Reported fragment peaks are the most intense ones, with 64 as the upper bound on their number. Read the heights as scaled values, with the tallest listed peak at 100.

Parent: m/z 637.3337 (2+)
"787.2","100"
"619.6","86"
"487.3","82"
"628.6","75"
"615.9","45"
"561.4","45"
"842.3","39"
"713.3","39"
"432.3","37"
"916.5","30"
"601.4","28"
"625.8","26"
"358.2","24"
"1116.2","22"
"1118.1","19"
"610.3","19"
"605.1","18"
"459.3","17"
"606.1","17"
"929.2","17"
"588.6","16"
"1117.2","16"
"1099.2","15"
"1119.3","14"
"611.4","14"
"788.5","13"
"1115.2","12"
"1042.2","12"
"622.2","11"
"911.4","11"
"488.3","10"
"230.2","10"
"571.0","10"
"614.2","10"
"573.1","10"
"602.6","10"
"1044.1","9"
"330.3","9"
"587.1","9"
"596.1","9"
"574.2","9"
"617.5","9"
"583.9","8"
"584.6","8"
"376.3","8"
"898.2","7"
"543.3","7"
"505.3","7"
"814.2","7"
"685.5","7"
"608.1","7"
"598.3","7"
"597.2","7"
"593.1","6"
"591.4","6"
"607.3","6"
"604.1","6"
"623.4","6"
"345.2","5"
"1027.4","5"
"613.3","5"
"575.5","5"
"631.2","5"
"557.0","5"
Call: (+229.16)-QEPEESLGR
Certainty: very high
Lower-ranked matches: none
Chemical formula: C50[13C]4H89N14[15N]O20 | Theoretical neutral mass: 1272.6513 Da | Mass error: +1.2 ppm | Bond coverage: 5 of 8 | Organism: Homo sapiens | Neutral mass: 1272.653 Da
Fragment assignments:
  345.2 y3
  432.3 y4
  561.4 y5
  787.2 y7
  916.5 y8
  358.2 b1
  487.3 b2
  713.3 b4
  842.3 b5
  929.2 b6
  543.3 y5-H2O
  911.4 b6-H2O
  330.3 a1
  459.3 a2
  685.5 a4
  628.6 precursor-H2O++
  488.3 b2 M+1

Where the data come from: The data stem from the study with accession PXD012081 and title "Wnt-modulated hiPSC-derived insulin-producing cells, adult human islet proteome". The sample originates from Homo sapiens. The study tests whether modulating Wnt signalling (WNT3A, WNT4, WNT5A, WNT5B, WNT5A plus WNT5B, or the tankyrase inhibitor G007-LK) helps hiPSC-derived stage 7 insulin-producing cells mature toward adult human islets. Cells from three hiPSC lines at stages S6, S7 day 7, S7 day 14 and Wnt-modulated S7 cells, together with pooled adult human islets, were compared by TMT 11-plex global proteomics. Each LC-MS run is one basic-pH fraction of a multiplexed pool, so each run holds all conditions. Sample details: run type: fraction series; material: hiPSC-derived pancreatic endocrine cells and adult pancreatic islets (mixed in TMT pool); extract: basic pH reversed-phase peptide fraction. Protease for the digest: trypsin. How were the spectra acquired? On Orbitrap Fusion, using CID. Expect fragment mass errors of up to 0.5 m/z.